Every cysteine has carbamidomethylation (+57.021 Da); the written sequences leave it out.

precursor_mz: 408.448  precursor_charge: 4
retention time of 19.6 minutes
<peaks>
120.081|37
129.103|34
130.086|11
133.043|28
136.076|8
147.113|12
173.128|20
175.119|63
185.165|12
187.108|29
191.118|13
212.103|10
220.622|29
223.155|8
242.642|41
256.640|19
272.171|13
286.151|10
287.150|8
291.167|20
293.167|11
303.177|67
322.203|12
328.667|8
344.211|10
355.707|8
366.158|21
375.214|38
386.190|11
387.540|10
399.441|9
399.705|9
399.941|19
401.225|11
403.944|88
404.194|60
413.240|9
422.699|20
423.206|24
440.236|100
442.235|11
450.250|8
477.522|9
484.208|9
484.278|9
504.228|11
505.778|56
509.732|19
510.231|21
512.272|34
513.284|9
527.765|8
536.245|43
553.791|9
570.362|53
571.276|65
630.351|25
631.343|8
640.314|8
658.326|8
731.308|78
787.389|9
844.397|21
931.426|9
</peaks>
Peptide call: AFRHTSSLCMHQR
Probability: 99%
Calculated mass: 1629.7616 Da
Share of listed intensity explained: 58%
Protein's organism: Homo sapiens
Precursor neutral mass: 1629.763 Da
Fragment annotation: 440.24: y(3); 403.94: precursor-H2O^4; 731.31: y(5); 303.18: y(2); 571.28: y(4); 175.12: y(1); 404.19: precursor-NH3^4; 375.21: b(3); 120.08: imm. F; 512.27: b(4); 220.62: y(3)^2; 133.04: imm. C(cam); 423.21: y(3)-NH3; 844.40: y(6); 510.23: y(8)^2+i; 366.16: y(5)^2; 422.70: y(6)^2; 509.73: y(8)^2; 256.64: b(4)^2; 191.12: a(2); 286.15: y(2)-NH3; 931.43: y(7); 484.28: a(4); 787.39: b(7)

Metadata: The sample was sourced from Homo sapiens. Sample conditions: strain: U2OS; treatment: hydroxyurea; time: 24 h; extract: His10-SUMO-2 conjugate purification (denaturing). Peptides were generated by digestion with trypsin. The fragments were produced by HCD.